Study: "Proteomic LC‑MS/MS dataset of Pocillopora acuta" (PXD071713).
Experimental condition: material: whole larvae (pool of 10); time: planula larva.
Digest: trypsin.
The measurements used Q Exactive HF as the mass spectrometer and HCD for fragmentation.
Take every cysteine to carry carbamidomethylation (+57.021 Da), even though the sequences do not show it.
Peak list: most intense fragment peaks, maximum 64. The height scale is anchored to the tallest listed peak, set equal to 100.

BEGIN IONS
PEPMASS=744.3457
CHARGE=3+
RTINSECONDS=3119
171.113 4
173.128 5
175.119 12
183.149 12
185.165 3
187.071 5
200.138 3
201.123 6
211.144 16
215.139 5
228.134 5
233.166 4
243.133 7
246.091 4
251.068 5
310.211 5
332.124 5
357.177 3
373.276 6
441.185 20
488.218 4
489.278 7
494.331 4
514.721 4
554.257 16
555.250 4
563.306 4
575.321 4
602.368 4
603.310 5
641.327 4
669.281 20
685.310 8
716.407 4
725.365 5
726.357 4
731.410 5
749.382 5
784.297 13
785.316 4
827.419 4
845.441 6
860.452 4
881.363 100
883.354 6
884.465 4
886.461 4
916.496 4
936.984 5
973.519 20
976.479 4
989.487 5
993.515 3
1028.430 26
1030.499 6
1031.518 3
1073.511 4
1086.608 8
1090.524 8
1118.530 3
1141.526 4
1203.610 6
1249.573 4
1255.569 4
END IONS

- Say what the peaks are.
  y1 +R (175.119); y4 +SYE (554.257); y5 +D (669.281); y7 +PD (881.363); y7^2+ (441.185); y8 +F (1028.430); y8^2+ (514.721); y9 +I (1141.526); y10 +N (1255.569); b2 +GL (171.113); b3 +G (228.134); b4 +E (357.177); b6 +FV (603.310); b7 +L (716.407); b8 +E (845.441); b9 +M (976.479); b10 +N (1090.524); b11 +I (1203.610); b8-18 (827.419); b10-17 (1073.511); a3 (200.138); a6 (575.321); int GE (187.071); int LE-28 (215.139); int LE (243.133); int MN (246.091); int LEMN (488.218)

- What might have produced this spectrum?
  GLGEFVLEMNIFPDDSYER, firm, 99%